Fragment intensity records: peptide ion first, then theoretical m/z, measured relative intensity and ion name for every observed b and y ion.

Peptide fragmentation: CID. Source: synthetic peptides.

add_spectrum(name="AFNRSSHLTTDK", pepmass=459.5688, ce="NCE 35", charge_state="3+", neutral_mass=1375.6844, m_z=[147.113, 219.113, 245.132, 262.140, 289.163, 357.693, 363.187, 400.694, 444.725, 464.235, 489.257, 507.759, 522.775, 558.283, 576.289, 577.319, 579.797, 615.797, 653.331, 663.321, 714.378, 800.380, 801.410, 913.464], rel=[10, 3, 2, 6, 1, 11, 6, 49, 7, 8, 3, 13, 1, 3, 3, 44, 23, 100, 8, 14, 2, 12, 6, 3], ion=["y1", "b2", "b4²⁺", "y2", "y5²⁺", "y6²⁺", "y3", "b7²⁺", "y8²⁺", "y4", "b4", "b9²⁺", "y9²⁺", "b10²⁺", "b5", "y5", "y10²⁺", "b11²⁺", "y11²⁺", "b6", "y6", "b7", "y7", "b8"])

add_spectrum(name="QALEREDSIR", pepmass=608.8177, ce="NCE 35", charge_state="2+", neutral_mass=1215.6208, m_z=[175.119, 375.235, 388.206, 490.262, 619.305, 727.373, 842.400, 1042.516], rel=[5, 100, 26, 21, 11, 11, 84, 16], ion=["y1", "y3", "y6²⁺", "y4", "y5", "b6", "b7", "b9"])

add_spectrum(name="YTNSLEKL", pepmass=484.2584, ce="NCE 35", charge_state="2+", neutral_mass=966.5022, m_z=[260.197, 265.118, 352.203, 379.161, 389.239, 402.727, 418.711, 466.193, 502.324, 579.277, 589.356, 703.398, 708.320, 804.446, 836.415], rel=[17, 31, 3, 5, 15, 2, 31, 47, 12, 7, 21, 100, 19, 18, 16], ion=["y2", "b2", "y6²⁺", "b3", "y3", "y7²⁺", "b7²⁺", "b4", "y4", "b5", "y5", "y6", "b6", "y7", "b7"])

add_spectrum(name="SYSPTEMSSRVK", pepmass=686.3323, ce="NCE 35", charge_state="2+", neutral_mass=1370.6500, m_z=[246.181, 251.103, 338.135, 354.197, 402.282, 418.718, 435.187, 469.242, 489.314, 517.769, 536.235, 561.285, 563.745, 576.346, 613.280, 642.816, 665.278, 707.387, 796.318, 836.429, 883.350, 937.477, 970.382, 1034.530, 1121.562, 1126.483, 1225.552], rel=[2, 9, 5, 1, 71, 1, 2, 7, 8, 92, 2, 78, 4, 24, 4, 8, 17, 28, 1, 14, 2, 10, 100, 38, 18, 5, 11], ion=["y2", "b2", "b3", "y6²⁺", "y3", "y7²⁺", "b4", "y8²⁺", "y4", "y9²⁺", "b5", "y10²⁺", "b10²⁺", "y5", "b11²⁺", "y11²⁺", "b6", "y6", "b7", "y7", "b8", "y8", "b9", "y9", "y10", "b10", "b11"])

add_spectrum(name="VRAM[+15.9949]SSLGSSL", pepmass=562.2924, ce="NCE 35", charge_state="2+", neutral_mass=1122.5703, m_z=[219.134, 256.177, 306.166, 327.214, 363.187, 381.202, 409.713, 453.229, 474.249, 476.271, 496.745, 512.758, 648.313, 650.336, 761.397, 818.419, 868.408, 905.451, 992.483], rel=[27, 8, 8, 19, 15, 15, 8, 12, 31, 19, 100, 8, 19, 12, 85, 35, 19, 65, 19], ion=["y2", "b2", "y3", "b3", "y4", "b7²⁺", "b8²⁺", "b9²⁺", "b4", "y5", "b10²⁺", "y10²⁺", "b6", "y7", "b7", "b8", "y9", "b9", "b10"])

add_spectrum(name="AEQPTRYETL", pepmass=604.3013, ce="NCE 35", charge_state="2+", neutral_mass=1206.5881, m_z=[201.087, 233.150, 329.146, 362.192, 423.709, 426.198, 440.232, 488.230, 504.261, 525.255, 527.246, 538.754, 568.783, 681.357, 683.347, 782.404, 846.410, 879.457, 975.453, 1007.516, 1076.501], rel=[11, 19, 22, 3, 4, 7, 3, 14, 45, 30, 10, 100, 11, 5, 22, 7, 8, 96, 48, 4, 4], ion=["b2", "y2", "b3", "y3", "b7²⁺", "b4", "y7²⁺", "b8²⁺", "y8²⁺", "y4", "b5", "b9²⁺", "y9²⁺", "y5", "b6", "y6", "b7", "y7", "b8", "y8", "b9"])